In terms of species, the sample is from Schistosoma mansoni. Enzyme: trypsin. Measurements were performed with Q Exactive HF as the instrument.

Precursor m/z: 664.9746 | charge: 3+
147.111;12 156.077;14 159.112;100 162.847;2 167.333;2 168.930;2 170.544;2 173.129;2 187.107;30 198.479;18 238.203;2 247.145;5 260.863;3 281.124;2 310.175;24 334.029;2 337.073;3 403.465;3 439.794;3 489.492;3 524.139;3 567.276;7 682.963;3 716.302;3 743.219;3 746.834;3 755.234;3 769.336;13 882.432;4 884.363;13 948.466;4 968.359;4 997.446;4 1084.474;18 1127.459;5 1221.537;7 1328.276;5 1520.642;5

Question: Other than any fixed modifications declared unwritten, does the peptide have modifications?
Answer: No, none to report.

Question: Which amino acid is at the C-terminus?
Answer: K (lysine).

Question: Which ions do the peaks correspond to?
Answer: y(1) +K (147.111) | y(2) +Y (310.175) | y(4) +QE (567.276) | y(6) +SD (769.336) | y(7) +D (884.363) | y(8) +I (997.446) | y(9) +S (1084.474) | y(10) +H (1221.537) | b(2) +SV (187.107) | a(2) (159.112)

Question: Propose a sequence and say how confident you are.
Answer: SVLSSPSNHSIDSDQEYK
Match probability: 0.99